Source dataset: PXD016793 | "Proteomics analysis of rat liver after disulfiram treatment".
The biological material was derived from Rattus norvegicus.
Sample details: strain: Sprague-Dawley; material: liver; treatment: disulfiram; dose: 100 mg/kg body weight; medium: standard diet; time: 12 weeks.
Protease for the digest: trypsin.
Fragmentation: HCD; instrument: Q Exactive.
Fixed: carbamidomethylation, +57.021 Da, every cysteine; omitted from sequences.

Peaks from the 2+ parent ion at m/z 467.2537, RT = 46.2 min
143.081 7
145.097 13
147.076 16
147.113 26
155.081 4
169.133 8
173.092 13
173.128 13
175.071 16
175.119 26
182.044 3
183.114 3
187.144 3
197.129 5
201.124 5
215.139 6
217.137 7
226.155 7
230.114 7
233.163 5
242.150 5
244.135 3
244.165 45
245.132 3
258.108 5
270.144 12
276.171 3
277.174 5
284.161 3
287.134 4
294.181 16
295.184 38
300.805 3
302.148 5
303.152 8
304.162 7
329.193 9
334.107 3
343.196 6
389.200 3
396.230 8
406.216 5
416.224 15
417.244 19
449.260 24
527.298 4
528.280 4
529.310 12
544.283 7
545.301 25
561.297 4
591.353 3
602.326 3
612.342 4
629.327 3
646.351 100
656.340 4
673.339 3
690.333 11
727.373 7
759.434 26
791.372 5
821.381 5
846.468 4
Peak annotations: y5 (646.35), y1 (175.12), y6 (759.43), y4 (545.30), y3 (417.24), a2 (147.08), b2 (175.07), internal SI-28 (173.13), b3-18 (270.14), y2 (304.16), internal TQ (230.11), internal IT (215.14), internal ITQ (343.20), internal SI (201.12), internal IT-18 (197.13), internal QI (242.15), y4-17 (528.28), y2-17 (287.13), y4-18 (527.30), y7 (846.47), internal IT-28 (187.14), b4 (389.20), internal SI-18 (183.11), y5-17 (629.33)
Candidate sequences:
#1 SSITQIER: 0.99
Mods: none; Monoisotopic mass: 932.4927 Da; Precursor error: +0.1 ppm; Share of listed intensity explained: 47%; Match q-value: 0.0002; Protein's organism: Rattus norvegicus; Measured neutral mass: 932.493 Da
Likely interfering peptide: AADM[Oxidation]LSGPR (2+), giving b2 (143.08), b3 (258.11), y3 (329.19), y4 (416.22), y5 (529.31), y7 (791.37)